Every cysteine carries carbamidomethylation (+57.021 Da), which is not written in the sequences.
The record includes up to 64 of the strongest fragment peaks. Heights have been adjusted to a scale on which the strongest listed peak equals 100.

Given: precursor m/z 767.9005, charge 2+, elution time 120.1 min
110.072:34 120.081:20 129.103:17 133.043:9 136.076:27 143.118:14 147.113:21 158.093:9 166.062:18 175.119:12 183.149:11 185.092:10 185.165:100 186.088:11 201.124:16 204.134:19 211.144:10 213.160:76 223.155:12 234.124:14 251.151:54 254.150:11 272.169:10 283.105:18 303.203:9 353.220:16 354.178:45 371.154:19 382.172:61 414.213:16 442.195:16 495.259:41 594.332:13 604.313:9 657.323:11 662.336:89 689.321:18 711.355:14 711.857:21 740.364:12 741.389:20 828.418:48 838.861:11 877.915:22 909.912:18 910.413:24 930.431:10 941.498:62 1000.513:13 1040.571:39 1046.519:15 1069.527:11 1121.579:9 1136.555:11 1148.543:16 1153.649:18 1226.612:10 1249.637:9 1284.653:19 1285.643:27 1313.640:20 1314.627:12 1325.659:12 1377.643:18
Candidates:
* LHYNLDEIAYVGK, probability 0.99
Elemental formula: C71H107N17O21
Calculated mass: 1533.7827 Da
Mass error: +2.4 ppm
Matched intensity: 23%
Backbone bonds with an ion: 7 of 12
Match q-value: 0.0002
Protein match: Dihydrolipoamide acetyltransferase component of pyruvate dehydrogenase complex (DBT, A0A8V1A234)
Protein positions: 180-192
Organism: Gallus gallus
Measured neutral mass: 1533.786 Da
Peak annotations: 251.151 -> b2, 110.072 -> imm H, 136.076 -> imm Y, 711.857 -> y12++ isotope, 147.113 -> y1, 1313.640 -> b11-H2O, 204.134 -> y2, 1284.653 -> y11, 129.103 -> y1-H2O, 414.213 -> b3, 711.355 -> y12++, 1314.627 -> b11-NH3, 223.155 -> a2, 657.323 -> b11-H2O++, 1069.527 -> b9, 1121.579 -> y10, 303.203 -> y3

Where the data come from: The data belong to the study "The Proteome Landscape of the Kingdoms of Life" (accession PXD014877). The sample: organism: Gallus gallus; fraction: high-pH fraction 7. The proteins underwent trypsin digestion. The peptide ions were fragmented by HCD; the mass spectrometer was Q Exactive.